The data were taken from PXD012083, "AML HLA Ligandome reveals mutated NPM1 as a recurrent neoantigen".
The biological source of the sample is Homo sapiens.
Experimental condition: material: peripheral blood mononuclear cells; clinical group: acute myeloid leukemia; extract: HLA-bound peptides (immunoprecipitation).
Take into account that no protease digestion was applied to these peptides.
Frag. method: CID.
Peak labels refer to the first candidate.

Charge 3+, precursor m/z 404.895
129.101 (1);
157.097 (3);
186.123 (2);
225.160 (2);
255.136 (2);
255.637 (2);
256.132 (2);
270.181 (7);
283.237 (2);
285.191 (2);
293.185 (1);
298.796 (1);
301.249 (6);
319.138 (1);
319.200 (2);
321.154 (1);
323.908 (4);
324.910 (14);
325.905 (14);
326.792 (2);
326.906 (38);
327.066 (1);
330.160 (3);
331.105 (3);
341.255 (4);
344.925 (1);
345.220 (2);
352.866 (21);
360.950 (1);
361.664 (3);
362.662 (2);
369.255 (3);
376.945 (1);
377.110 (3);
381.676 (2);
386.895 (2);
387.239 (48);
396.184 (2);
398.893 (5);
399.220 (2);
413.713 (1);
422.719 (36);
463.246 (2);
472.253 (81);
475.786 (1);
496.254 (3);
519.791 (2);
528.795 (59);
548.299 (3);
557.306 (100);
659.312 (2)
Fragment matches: 129.101 (a2+), 157.097 (b2+), 186.123 (int(GK)), 270.181 (b3+), 285.191 (int(VGK)), 321.154 (y2-NH3+), 330.160 (y5++), 352.866 (y9+++), 398.893 (p-H2O+++), 399.220 (p-NH3+++), 413.713 (y7-H2O++), 422.719 (y7++), 463.246 (y8-H2O++), 472.253 (y8++), 496.254 (y4+), 519.791 (y9-H2O++), 528.795 (y9++), 548.299 (y10-H2O++), 557.306 (y10++), 659.312 (y5+)
Top hit: VGIVGKYGTRY
Probability: 99%
Runners-up: none found
Modified residues: none | Formula: C56H89N15O15 | Calculated monoisotopic mass: 1211.6663 Da | Share of listed intensity explained: 66% | Bonds covered: 6 of 10 | Protein match: Large ribosomal subunit protein eL43 (RPL37A, P61513) | Location: 8-18 | Taxon: Homo sapiens | Stretches of unproven order: G5-K6, G8-Y11